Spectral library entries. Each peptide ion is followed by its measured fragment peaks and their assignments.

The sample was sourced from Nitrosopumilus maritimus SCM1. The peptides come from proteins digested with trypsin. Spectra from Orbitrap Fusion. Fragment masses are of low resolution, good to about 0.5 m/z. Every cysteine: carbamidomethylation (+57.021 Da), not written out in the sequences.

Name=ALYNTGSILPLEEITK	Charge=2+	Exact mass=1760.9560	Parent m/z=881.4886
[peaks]
1549.9(67) | 1520.8(99) | 1422.6(81) | 1421.8(164) | 1415.9(72) y13 iso1 | 1414.9(220) y13 | 1322.7(82) | 1308.6(118) |
1301.8(142) y12 iso1 | 1300.8(220) y12 | 1293.8(66) | 1292.7(169) | 1237.6(163) | 1200.7(262) y11 iso1 | 1199.7(567) y11 | 1193.7(73) |
1143.8(175) | 1142.7(280) y10 | 1141.6(71) | 1135.7(72) | 1122.6(75) | 1095.7(62) | 1079.6(72) | 1056.7(99) y9 iso1 |
1055.7(166) y9 | 1007.5(87) | 1006.6(104) | 973.5(71) | 967.5(86) | 958.1(132) | 957.6(107) | 957.0(138) |
943.7(159) y8 iso1 | 942.6(589) y8 | 873.0(126) | 872.5(147) p-H2O²⁺ | 860.5(171) | 850.5(78) | 837.4(61) | 830.6(179) y7 iso1 |
829.5(999) y7 | 811.5(64) y7-H2O | 803.4(64) b8-NH3 | 791.4(92) | 785.5(86) | 783.6(87) | 780.9(103) | 779.4(82) |
747.4(109) | 732.3(66) y6 | 729.4(122) | 712.0(62) | 711.6(99) | 695.4(75) | 690.3(72) b7-NH3 | 676.3(95) |
672.3(88) | 641.3(74) | 640.4(75) | 623.5(61) | 619.4(61) y5 | 614.3(144) | 582.4(162) | 569.4(169) |
563.3(92) b5 | 559.3(79) | 526.3(93) | 491.3(66) | 490.2(70) y4 | 470.3(95) | 469.3(139) | 462.3(71) b4 |
456.3(240) | 440.3(70) | 400.3(61) | 379.2(83) | 371.2(134) | 361.4(89) y3 | 357.2(67) | 355.2(77) |
348.2(63) b3 | 343.1(67) | 341.2(101) | 327.2(62) | 303.1(81) | 284.2(84) | 282.2(76) | 278.1(167) |
248.2(92) y2 | 244.1(70) | 242.2(90) | 233.1(62) | 216.1(69) | 215.2(62) | 214.2(79) | 213.1(86) |
197.1(66) | 185.1(280) b2 | 157.1(187) a2 | 136.1(357) Y immonium
END
P(correct): 99%

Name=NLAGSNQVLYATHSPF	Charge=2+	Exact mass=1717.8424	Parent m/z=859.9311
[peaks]
1492.8(321) | 1491.9(154) | 1474.8(80) | 1456.8(77) b14 | 1422.8(125) | 1421.7(227) y13 iso1 | 1420.8(428) y13 | 1403.8(181) |
1364.7(89) y12 iso1 | 1363.7(154) y12 | 1277.7(129) y11 iso1 | 1276.7(131) y11 | 1231.7(87) | 1230.5(106) | 1229.7(102) | 1194.6(113) |
1159.7(129) | 1158.6(150) | 1141.6(78) | 1114.6(99) b11-NH3 | 1114.0(78) | 1106.1(100) | 1091.6(79) | 1055.4(103) |
1035.6(134) y9 iso1 | 1034.6(324) y9 | 1016.5(78) y9-H2O | 1014.5(147) | 936.5(308) | 935.5(393) y8 | 917.5(207) y8-H2O | 880.4(107) b9-NH3 |
878.5(96) | 877.5(76) | 863.4(155) | 844.9(109) | 834.4(73) | 824.3(81) | 823.5(191) | 823.1(78) |
822.4(444) y7 | 816.4(83) | 804.4(136) y7-H2O | 784.4(160) b8 | 773.4(89) | 772.5(199) | 767.4(114) b8-NH3 | 766.4(104) b8-H2O |
752.4(92) | 750.5(85) | 746.9(85) | 746.4(120) y14²⁺ | 702.4(78) | 685.4(85) b7 | 676.5(99) | 674.4(80) |
673.4(198) | 668.4(97) | 667.3(102) b7-H2O | 664.5(82) | 660.4(110) y6 iso1 | 659.3(407) y6 | 645.3(81) | 641.2(84) |
602.3(94) | 588.3(188) y5 | 580.5(76) | 561.4(105) | 560.3(151) | 558.3(110) | 557.4(98) b6 | 540.4(116) b6-NH3 |
539.2(77) b6-H2O | 532.3(107) | 487.3(216) y4 | 469.2(102) | 456.2(117) | 455.3(78) | 426.2(93) b5-NH3 | 412.2(78) |
403.2(75) | 398.2(78) | 397.1(177) | 355.2(84) | 350.2(161) y3 | 341.2(86) | 326.2(183) | 300.1(79) |
299.2(397) b3 | 282.2(163) b3-NH3 | 263.2(351) y2 | 240.1(120) | 239.2(98) | 229.1(132) | 228.2(999) b2 | 225.1(120) |
201.2(184) | 200.2(724) a2 | 185.1(120) | 155.1(115)
END
P(correct): 99%

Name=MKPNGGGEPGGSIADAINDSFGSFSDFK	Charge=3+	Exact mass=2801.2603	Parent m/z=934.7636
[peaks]
1621.8(86) y15 iso1 | 1620.8(83) y15 | 1552.7(88) b17 | 1550.7(139) y14 iso1 | 1549.7(141) y14 | 1440.7(111) b16 iso1 | 1439.7(187) b16 | 1435.8(110) y13 iso1 |
1434.7(117) y13 | 1368.7(100) b15 | 1365.7(90) | 1364.7(252) y12 iso1 | 1363.7(282) y12 | 1349.7(70) | 1347.7(84) | 1341.2(69) |
1340.6(71) | 1293.7(95) | 1253.7(115) | 1252.6(172) | 1251.6(671) | 1251.0(70) | 1250.6(999) y11 | 1234.6(93) y11-NH3 iso1 |
1233.5(161) y11-NH3 | 1232.6(69) y11-H2O | 1183.6(92) b13 iso1 | 1182.6(153) b13 | 1180.5(81) | 1137.6(147) | 1137.2(79) | 1136.6(369) y10 |
1128.7(68) | 1127.7(102) | 1109.5(178) y22²⁺ | 1096.5(72) | 1087.6(74) | 1070.5(196) | 1069.6(210) b12 | 1066.7(79) |
1052.5(103) | 1051.5(187) b12-H2O | 1023.5(83) | 1022.6(173) y9 iso1 | 1021.5(427) y9 | 1017.0(77) | 957.4(85) | 944.5(71) |
939.5(72) y18²⁺ | 923.5(79) | 886.4(101) | 877.5(87) | 843.5(76) | 790.5(79) | 788.5(185) y7 iso1 | 787.4(447) y7 |
772.4(167) b8 iso1 | 771.4(355) b8 | 754.4(94) | 753.9(69) | 731.5(91) | 730.5(127) y6 | 720.9(183) | 720.3(341) b16²⁺ |
719.5(91) | 712.4(87) | 712.0(73) | 711.4(98) b16-H2O²⁺ | 706.4(68) | 685.8(72) | 685.3(170) | 684.9(238) b15²⁺ |
669.5(115) | 664.3(85) | 649.4(115) | 644.4(89) | 643.4(155) y5 | 641.4(88) | 640.4(90) | 627.4(101) b14²⁺ |
619.4(85) | 599.3(84) | 598.4(198) | 582.8(89) | 578.3(71) | 569.3(70) | 535.3(128) b12²⁺ | 527.3(75) |
526.8(117) | 526.2(105) | 512.3(212) | 497.4(80) y4 iso1 | 496.3(230) y4 | 495.2(75) | 294.2(110) y2 | 260.2(132) b2 |
258.2(70) | 230.1(89) | 228.2(81) | 157.1(76)
END
P(correct): 99%